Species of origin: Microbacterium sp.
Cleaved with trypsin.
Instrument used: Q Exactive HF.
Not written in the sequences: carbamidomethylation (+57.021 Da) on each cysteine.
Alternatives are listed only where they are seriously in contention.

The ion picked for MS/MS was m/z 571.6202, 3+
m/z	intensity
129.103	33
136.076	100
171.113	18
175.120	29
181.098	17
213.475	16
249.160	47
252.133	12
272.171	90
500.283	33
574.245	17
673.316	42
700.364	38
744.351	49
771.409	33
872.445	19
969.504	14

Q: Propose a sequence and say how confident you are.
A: KSGDDAVAPTAEAVEPR
Chance of being right: 99%

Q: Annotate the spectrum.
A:
171.113 → int AV
175.120 → y1
272.171 → y2
500.283 → y4
574.245 → b6
673.316 → b7
700.364 → y6
744.351 → b8
771.409 → y7
872.445 → y8
969.504 → y9

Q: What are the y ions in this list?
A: y1, y2, y4, y6, y7, y8 and y9.

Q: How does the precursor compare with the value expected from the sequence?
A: The theoretical m/z is 571.6198, which gives an error of +0.6 ppm.

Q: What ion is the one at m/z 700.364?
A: Identity of m/z 700.364: y6 - the last 6 residues (EAVEPR), charge 1+.

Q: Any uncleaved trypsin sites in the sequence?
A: 1 missed, following K1.